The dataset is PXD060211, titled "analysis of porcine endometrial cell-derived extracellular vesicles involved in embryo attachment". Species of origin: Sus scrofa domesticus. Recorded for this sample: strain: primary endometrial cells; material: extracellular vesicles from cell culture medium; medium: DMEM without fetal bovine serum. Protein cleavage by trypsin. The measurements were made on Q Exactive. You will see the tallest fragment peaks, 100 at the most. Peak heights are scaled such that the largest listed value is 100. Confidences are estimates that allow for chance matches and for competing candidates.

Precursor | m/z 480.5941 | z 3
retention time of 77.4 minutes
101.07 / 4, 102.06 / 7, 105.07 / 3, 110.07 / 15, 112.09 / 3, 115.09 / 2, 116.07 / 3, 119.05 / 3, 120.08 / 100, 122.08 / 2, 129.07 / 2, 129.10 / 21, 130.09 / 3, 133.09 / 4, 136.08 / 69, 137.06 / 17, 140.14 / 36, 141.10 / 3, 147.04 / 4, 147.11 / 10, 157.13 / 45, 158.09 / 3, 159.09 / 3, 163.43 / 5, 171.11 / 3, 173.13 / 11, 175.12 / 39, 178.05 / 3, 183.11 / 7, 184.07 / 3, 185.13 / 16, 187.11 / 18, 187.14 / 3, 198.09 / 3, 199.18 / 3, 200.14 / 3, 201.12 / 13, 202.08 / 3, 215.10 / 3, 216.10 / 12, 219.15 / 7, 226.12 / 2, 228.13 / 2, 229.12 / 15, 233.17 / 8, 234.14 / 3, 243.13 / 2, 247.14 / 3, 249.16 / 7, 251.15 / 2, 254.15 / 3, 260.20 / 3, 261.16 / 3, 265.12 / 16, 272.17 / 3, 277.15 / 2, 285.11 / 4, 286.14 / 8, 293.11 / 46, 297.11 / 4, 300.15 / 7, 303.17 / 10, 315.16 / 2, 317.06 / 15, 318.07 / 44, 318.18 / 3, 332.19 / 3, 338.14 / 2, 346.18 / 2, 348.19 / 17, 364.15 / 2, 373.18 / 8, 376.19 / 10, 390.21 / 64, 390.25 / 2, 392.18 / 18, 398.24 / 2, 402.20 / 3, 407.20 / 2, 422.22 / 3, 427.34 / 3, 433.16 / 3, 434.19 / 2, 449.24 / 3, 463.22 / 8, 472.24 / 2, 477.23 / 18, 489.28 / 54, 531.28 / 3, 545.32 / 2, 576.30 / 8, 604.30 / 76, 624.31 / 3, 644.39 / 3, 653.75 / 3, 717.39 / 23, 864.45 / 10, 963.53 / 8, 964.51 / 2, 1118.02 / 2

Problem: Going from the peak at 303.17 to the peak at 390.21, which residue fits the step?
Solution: The residue matching the gap of 87.04 is serine (S), residue mass 87.03.

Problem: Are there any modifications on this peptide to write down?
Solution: Negative.

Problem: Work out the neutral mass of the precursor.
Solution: 1438.760 Da, calculated as (m/z − 1.00728) × 3.

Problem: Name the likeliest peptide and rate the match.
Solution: ALYEVFLDVSQR (prob. 0.90)

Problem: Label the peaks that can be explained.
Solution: immonium Q 101.07, immonium E 102.06, immonium R-17 112.09, immonium F 120.08, immonium Y 136.08, a2 157.13, y1-17 158.09, y1 175.12, b2 185.13, VS internal 187.11, SQ-18 internal 198.09, EV-28 internal 201.12, DV internal 215.10, SQ internal 216.10, VF-28 internal 219.15, EV internal 229.12, FL-28 internal 233.17, VF internal 247.14, LY-28 internal 249.16, FL internal 261.16, YE-28 internal 265.12, LY internal 277.15, YE internal 293.11, y2 303.17, VSQ internal 315.16, b3 348.19, y3-17 373.18, EVF internal 376.19, y3 390.21, YEV internal 392.18, a4 449.24, b4 477.23, y4 489.28, b5 576.30, y5 604.30, y6 717.39, y8 963.53